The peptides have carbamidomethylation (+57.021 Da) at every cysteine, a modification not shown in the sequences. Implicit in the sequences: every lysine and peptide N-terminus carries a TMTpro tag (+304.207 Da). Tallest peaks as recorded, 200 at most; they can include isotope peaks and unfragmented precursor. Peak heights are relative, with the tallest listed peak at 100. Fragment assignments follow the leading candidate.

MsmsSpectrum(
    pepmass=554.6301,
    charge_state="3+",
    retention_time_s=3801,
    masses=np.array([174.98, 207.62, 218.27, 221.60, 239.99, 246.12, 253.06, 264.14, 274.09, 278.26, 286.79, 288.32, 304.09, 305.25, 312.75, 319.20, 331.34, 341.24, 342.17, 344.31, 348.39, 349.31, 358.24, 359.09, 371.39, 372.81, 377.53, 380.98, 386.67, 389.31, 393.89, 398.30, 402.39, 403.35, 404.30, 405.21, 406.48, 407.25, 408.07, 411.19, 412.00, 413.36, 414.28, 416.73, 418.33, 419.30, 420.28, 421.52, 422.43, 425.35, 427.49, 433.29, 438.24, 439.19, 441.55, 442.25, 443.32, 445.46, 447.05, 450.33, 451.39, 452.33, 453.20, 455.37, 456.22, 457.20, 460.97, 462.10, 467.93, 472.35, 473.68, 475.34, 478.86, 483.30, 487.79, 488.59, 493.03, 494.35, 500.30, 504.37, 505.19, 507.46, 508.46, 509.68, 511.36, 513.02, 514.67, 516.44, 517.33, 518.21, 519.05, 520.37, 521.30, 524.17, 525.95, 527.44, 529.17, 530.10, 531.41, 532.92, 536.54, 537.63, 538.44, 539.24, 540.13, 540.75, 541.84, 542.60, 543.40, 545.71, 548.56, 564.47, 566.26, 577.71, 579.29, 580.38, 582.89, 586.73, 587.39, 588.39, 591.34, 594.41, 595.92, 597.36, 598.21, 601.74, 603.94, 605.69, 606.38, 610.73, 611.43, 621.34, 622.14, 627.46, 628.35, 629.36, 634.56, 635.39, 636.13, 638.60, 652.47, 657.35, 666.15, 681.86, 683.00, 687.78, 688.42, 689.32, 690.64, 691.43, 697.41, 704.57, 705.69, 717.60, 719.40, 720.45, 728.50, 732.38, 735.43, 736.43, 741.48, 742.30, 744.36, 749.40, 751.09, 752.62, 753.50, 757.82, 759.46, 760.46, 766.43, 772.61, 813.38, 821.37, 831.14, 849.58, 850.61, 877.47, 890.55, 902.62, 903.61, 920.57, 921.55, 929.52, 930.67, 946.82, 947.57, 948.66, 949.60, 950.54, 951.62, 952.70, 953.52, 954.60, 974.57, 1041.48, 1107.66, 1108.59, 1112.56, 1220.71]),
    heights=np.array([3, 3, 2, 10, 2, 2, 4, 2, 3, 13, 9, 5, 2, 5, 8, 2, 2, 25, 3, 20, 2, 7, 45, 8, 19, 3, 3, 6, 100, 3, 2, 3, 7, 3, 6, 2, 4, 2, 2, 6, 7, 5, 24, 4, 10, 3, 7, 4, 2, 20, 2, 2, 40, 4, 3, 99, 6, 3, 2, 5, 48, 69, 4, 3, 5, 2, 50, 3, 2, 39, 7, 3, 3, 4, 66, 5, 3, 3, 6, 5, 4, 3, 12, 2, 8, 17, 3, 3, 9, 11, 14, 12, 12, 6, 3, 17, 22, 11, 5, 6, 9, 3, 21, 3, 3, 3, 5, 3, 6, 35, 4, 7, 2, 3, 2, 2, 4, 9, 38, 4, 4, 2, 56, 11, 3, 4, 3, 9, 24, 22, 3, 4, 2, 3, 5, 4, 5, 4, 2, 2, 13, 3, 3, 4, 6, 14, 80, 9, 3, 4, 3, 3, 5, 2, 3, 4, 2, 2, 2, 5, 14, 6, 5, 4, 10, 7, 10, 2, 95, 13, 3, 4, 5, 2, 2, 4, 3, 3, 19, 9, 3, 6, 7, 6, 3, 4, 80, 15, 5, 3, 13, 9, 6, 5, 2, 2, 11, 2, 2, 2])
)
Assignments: b1^2 = 221.60 | b2^2 = 278.26 | y2 = 288.32 | y3-H2O = 341.24 | b3^2 = 358.24 | y7-H2O^2 = 371.39 | b4^2 = 386.67 | a1 = 414.28 | b1 = 442.25 | b1 isotope = 443.32 | b5^2 = 452.33 | y4 = 472.35 | b6^2 = 487.79 | a2 = 527.44 | b7^2 = 538.44 | y5 = 587.39 | y5 isotope = 588.39 | b8^2 = 595.92 | y11^2 = 610.73 | b9^2 = 652.47 | b10^2 = 687.78 | y6 = 688.42 | y6 isotope = 689.32 | y7-H2O = 741.48 | y7-H2O isotope = 742.30 | y7 = 759.46 | y7 isotope = 760.46 | y8 = 890.55 | y9 = 947.57 | y9 isotope = 948.66 | b6 = 974.57 | y10 = 1107.66 | y10 isotope = 1108.59 | y11 = 1220.71
Candidate sequences:
1. HLCGMATDLALR, almost certain, 99%
Mods: only the fixed ones
Chemical formula: C64[13C]7H121N19[15N]2O20S2
Error: -1.7 ppm
Share of listed intensity explained: 52%
Backbone bonds with an ion: 10 of 11
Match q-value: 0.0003
Source protein: tRNA:m(4)X modification enzyme TRM13 homolog (TRMT13, Q9NUP7)
Protein's organism: Homo sapiens
Observed mass: 1660.868 Da

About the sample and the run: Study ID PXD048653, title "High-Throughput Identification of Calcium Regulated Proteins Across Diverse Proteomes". The sample is from Homo sapiens. The protease used was trypsin. Instrument used: Orbitrap Eclipse. Fragmentation used: CID. The fragment scans are low resolution (about ±0.5 m/z).